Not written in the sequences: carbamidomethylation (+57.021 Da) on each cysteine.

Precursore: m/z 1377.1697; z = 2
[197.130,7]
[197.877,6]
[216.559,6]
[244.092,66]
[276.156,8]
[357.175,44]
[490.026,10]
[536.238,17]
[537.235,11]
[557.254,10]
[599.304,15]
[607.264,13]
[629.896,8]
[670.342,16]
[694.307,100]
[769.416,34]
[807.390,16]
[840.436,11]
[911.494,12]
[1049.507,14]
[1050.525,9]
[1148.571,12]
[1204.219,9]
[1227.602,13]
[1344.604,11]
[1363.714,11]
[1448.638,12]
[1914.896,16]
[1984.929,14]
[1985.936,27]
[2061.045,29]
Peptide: DQIIEAVAAM[Oxidation]SVM[Oxidation]DVVELISAMEEK - fair or DQIIEAVSAM[Oxidation]SVMDVVELISAMEEK - speculative
Measured neutral mass: 2752.325 Da
Assigned peaks (first sequence): 244.092 (b2), 276.156 (y2), 357.175 (b3), 536.238 (y4), 599.304 (b5), 607.264 (y5), 670.342 (b6), 694.307 (y6), 769.416 (b7), 807.390 (y7), 840.436 (b8), 911.494 (b9), 1049.507 (y9), 1148.571 (y10), 1227.602 (b12-NH3), 1984.929 (y18), 1985.936 (y18 M+1)

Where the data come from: Sample details: method: data-dependent acquisition. The proteins underwent trypsin digestion. The technique used to fragment the peptides was HCD.